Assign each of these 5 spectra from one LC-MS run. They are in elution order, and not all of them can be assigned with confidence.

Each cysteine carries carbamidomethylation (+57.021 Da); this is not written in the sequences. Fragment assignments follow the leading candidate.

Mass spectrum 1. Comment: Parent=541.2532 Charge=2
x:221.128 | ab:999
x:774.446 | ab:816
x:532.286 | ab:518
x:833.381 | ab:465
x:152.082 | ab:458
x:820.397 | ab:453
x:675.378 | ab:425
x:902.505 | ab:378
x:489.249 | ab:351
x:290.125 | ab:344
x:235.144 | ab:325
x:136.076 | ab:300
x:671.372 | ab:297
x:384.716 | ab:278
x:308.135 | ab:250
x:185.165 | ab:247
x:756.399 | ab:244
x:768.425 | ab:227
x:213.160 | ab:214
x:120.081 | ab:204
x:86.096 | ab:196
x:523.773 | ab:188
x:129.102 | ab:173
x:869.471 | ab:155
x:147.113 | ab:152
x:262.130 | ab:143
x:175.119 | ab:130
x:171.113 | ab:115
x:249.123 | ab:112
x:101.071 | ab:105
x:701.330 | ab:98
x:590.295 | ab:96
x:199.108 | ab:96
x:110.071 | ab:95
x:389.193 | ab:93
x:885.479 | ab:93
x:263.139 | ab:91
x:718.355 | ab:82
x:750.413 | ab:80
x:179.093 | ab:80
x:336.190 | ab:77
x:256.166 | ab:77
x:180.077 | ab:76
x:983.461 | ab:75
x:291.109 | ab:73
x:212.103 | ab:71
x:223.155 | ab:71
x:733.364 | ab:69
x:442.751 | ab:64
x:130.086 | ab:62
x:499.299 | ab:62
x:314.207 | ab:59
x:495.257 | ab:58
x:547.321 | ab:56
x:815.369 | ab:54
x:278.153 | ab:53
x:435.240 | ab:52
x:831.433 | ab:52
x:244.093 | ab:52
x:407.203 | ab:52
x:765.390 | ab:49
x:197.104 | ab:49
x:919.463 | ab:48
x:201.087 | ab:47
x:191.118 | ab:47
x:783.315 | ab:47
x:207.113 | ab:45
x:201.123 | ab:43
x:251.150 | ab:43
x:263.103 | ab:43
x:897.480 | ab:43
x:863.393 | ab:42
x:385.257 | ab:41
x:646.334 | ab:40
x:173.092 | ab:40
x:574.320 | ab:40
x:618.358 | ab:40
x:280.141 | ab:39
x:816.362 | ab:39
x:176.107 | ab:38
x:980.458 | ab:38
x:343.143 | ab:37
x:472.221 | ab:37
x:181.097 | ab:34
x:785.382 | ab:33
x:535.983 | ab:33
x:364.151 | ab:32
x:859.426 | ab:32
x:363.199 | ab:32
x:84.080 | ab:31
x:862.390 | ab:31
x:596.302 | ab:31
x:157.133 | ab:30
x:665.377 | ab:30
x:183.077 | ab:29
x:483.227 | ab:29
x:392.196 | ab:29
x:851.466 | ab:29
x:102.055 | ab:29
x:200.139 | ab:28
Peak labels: 221.128 -> a2 | 833.381 -> y7 | 489.249 -> y4 | 120.081 -> immonium F | 129.102 -> y1-18 | 147.113 -> y1 | 249.123 -> b2 | 101.071 -> immonium Q | 701.330 -> y6-17 | 590.295 -> y5 | 718.355 -> y6 | 130.086 -> y1-17 | 815.369 -> y7-18 | 278.153 -> y2 | 816.362 -> y7-17 | 980.458 -> y8 | 343.143 -> int. PNM | 472.221 -> y4-17 | 364.151 -> b3 | 84.080 -> immonium K-17 | 392.196 -> y3
Assignment: TFDQTPNMK - confident
Likely interfering peptide: VYSSM(ox)NPLR (2+, m/z 541.77): 175.119 -> y1 | 263.139 -> b2 | 385.257 -> y3 | 499.299 -> y4 | 646.334 -> y5 | 733.364 -> y6 | 820.397 -> y7 | 983.461 -> y8

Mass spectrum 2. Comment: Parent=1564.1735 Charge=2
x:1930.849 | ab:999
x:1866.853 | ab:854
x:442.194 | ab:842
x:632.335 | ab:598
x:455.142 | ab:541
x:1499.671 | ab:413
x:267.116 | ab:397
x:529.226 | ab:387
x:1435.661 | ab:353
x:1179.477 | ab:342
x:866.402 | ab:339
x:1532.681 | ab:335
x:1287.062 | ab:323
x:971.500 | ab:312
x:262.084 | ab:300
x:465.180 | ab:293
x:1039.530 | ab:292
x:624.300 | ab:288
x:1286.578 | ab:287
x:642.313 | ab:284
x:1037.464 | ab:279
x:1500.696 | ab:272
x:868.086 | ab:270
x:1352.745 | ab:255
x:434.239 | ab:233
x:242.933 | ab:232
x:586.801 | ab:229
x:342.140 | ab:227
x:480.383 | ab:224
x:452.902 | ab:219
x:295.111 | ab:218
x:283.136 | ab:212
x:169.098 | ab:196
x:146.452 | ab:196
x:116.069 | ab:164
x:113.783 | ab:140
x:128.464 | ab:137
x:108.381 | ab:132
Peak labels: 1930.849 -> y19 | 1866.853 -> y19-64 | 442.194 -> int. PASAD | 632.335 -> y7 | 455.142 -> b3 | 267.116 -> a2 | 529.226 -> int. PASADS | 1179.477 -> b11-18 | 866.402 -> y9 | 1286.578 -> y26^2 | 295.111 -> b2
Assignment: MYCTPASADSIPSSQGQEDHVSM(ox)GANAATK - tentative

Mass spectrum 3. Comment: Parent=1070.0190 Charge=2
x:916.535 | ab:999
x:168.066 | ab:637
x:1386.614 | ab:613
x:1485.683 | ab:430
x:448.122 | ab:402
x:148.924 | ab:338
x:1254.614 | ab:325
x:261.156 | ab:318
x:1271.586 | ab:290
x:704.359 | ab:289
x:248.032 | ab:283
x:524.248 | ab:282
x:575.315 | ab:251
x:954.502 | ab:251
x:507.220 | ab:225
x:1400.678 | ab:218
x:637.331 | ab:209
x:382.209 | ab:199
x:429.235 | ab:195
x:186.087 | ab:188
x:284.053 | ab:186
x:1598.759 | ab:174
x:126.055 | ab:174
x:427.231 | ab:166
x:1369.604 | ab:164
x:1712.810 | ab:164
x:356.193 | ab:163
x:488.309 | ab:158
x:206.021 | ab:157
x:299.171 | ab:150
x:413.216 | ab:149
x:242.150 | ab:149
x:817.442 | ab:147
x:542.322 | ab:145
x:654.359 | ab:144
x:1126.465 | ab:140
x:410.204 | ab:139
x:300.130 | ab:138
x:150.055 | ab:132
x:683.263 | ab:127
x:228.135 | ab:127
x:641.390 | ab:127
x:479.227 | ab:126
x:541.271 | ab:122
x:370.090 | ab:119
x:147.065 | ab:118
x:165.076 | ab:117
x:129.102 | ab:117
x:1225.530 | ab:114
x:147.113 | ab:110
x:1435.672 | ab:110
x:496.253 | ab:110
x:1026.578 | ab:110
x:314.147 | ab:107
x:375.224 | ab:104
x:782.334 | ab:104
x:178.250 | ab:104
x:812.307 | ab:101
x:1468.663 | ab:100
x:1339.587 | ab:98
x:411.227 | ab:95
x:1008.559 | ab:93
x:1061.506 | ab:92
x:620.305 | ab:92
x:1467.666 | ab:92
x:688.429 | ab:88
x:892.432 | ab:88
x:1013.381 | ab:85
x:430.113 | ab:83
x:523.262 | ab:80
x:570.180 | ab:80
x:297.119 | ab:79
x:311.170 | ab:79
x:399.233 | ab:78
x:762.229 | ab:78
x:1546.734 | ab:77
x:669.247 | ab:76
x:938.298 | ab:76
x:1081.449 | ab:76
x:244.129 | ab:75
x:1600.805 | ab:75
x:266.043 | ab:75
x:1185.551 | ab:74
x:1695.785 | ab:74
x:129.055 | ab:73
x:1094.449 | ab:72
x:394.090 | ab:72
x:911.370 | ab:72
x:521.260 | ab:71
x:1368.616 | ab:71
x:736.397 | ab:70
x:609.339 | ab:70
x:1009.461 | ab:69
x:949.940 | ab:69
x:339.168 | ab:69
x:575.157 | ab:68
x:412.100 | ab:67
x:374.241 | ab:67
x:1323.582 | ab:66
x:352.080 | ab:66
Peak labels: 1386.614 -> y12 | 1485.683 -> y13 | 261.156 -> y2 | 1271.586 -> y11 | 704.359 -> y6 | 524.248 -> b6-17 | 575.315 -> y5 | 954.502 -> y8 | 637.331 -> b7-17 | 1598.759 -> y14 | 427.231 -> b5 | 1712.810 -> y15 | 356.193 -> b4 | 299.171 -> int. INA | 413.216 -> int. INAN | 242.150 -> b3 | 817.442 -> y7 | 654.359 -> b7 | 410.204 -> b5-17 | 300.130 -> int. NAN | 541.271 -> b6 | 129.102 -> y1-18 | 147.113 -> y1 | 1435.672 -> b14 | 1468.663 -> y13-17 | 1061.506 -> prec-17^2 | 1467.666 -> y13-18 | 892.432 -> y16^2 | 523.262 -> b6-18 | 399.233 -> a5 | 244.129 -> y2-17 | 1695.785 -> y15-17 | 1368.616 -> y12-18 | 736.397 -> b8-17 | 339.168 -> b4-17 | 374.241 -> y3
Assignment: AGINANLVDSDDHIESNINK - confident

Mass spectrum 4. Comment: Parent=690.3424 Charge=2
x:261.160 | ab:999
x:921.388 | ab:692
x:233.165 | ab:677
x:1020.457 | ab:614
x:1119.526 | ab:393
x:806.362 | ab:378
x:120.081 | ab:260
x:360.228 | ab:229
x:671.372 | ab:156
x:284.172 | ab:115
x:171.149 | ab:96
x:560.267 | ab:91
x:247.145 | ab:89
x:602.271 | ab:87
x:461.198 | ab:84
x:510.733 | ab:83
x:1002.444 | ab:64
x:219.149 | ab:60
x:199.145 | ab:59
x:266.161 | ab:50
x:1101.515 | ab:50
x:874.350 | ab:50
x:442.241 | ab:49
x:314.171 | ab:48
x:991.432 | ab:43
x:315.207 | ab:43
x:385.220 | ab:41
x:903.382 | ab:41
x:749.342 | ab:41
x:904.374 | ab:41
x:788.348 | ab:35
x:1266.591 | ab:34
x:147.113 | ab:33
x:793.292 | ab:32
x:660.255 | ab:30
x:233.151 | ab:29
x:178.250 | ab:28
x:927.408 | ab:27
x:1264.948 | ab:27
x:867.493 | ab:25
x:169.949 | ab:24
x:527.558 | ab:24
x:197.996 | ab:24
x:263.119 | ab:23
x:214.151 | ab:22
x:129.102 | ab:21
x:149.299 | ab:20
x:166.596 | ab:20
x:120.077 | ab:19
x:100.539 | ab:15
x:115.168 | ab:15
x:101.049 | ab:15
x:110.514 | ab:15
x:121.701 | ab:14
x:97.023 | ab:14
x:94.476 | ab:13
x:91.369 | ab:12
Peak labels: 261.160 -> b2 | 921.388 -> y8 | 233.165 -> a2 | 1020.457 -> y9 | 1119.526 -> y10 | 806.362 -> y7 | 120.081 -> immonium F | 360.228 -> b3 | 284.172 -> y2 | 171.149 -> int. VV-28 | 560.267 -> y10^2 | 247.145 -> int. FV | 602.271 -> y5 | 461.198 -> y8^2 | 510.733 -> y9^2 | 1002.444 -> y9-18 | 219.149 -> int. FV-28 | 199.145 -> int. VV | 266.161 -> y2-18 | 1101.515 -> y10-18 | 442.241 -> y4 | 314.171 -> int. VVD | 385.220 -> y3 | 903.382 -> y8-18 | 749.342 -> y6 | 788.348 -> y7-18 | 1266.591 -> y11 | 147.113 -> y1 | 129.102 -> y1-18
Assignment: LFVVDGFCGTHK - confident

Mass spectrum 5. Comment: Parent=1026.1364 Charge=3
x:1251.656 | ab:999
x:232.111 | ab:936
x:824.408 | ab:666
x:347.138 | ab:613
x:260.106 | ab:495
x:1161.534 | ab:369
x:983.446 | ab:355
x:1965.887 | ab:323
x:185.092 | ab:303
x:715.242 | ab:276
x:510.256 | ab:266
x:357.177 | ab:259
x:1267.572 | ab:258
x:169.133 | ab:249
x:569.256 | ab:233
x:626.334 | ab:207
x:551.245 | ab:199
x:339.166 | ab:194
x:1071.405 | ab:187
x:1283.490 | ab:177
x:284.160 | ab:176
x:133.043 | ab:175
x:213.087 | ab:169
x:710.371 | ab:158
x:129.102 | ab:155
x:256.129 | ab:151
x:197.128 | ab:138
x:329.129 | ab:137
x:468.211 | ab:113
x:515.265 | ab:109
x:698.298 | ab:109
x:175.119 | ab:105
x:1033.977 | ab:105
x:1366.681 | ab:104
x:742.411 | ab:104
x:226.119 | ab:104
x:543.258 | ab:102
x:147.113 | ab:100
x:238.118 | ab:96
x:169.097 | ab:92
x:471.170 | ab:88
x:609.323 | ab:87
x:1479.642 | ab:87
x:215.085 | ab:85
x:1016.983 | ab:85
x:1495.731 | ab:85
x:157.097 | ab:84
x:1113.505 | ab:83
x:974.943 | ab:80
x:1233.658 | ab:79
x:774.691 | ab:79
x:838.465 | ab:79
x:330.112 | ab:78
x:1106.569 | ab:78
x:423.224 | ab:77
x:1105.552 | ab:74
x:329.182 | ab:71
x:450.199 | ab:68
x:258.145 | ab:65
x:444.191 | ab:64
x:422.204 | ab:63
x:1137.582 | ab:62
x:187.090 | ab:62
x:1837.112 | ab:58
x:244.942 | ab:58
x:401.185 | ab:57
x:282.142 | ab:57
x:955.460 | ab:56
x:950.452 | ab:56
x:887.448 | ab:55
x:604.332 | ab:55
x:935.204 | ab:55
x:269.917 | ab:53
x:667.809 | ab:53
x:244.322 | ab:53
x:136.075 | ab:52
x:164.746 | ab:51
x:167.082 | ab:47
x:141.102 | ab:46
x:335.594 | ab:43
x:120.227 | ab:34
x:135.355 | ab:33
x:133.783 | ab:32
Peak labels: 1251.656 -> y11 | 232.111 -> a2 | 347.138 -> b3 | 260.106 -> b2 | 1161.534 -> y21^2 | 983.446 -> y17^2 | 1965.887 -> y17 | 185.092 -> int. SP | 715.242 -> int. PEDEED | 510.256 -> y4 | 357.177 -> int. PSAT | 1267.572 -> y23^2 | 169.133 -> int. PV-28 | 569.256 -> int. PDPSAT | 626.334 -> y11^2 | 284.160 -> int. VSP | 133.043 -> a1 | 213.087 -> int. PD | 710.371 -> y6 | 129.102 -> y1-18 | 256.129 -> int. PSA | 197.128 -> int. PV | 329.129 -> b3-18 | 468.211 -> int. PDPSA | 515.265 -> a5 | 1033.977 -> y18^2 | 1366.681 -> y12 | 226.119 -> int. PQ | 543.258 -> b5 | 147.113 -> y1 | 238.118 -> int. PSA-18 | 471.170 -> int. PEDE | 609.323 -> y5 | 1495.731 -> y13 | 157.097 -> int. SP-28 | 974.943 -> y17-17^2 | 838.465 -> y7 | 423.224 -> y3 | 258.145 -> y2-18 | 444.191 -> b4 | 1137.582 -> y10-17 | 167.082 -> int. SP-18
Assignment: CVSPVPDPSATPEDEEDPQSTKTVSFEK - confident

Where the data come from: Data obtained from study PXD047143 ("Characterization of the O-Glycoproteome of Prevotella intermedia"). The specimen is from Prevotella intermedia ATCC 25611 = DSM 20706. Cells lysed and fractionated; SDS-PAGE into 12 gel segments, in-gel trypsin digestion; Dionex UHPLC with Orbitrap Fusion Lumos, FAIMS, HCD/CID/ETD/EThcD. Sample details: strain: ATCC 25611. Digestion of the proteins employed trypsin. Data were collected on Orbitrap Fusion Lumos.